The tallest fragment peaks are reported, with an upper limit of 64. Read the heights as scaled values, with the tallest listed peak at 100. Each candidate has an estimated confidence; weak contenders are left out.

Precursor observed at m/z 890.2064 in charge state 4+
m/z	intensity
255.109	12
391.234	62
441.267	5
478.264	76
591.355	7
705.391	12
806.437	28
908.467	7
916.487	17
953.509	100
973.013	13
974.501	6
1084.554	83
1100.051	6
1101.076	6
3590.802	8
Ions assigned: y3 = 391.234, y4 = 478.264, y5 = 591.355, y6 = 705.391, y7 = 806.437, b10 = 916.487, y8 = 953.509, b19^2+ = 973.013, y9 = 1084.554
Shortlist:
- AFEGVKGVAGIESLSKELEGQC(cam)ALMFTNISPFK, very likely, 90%
Mods: carbamidomethylation on C22 | Formula: C159H253N39O49S2 | Precursor mass error: +0.5 ppm | Share of listed intensity explained: 89% | Measured neutral mass: 3556.796 Da | Residues whose order the peaks leave open: A1-G10, I11-E19, G20-L24, P31-K33

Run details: organism=Nitrososphaera viennensis EN76. The proteins had been digested by trypsin. Instrument of acquisition: Q Exactive Plus. Processing: isotope clusters collapsed and converted to charge 1; other peaks left as measured.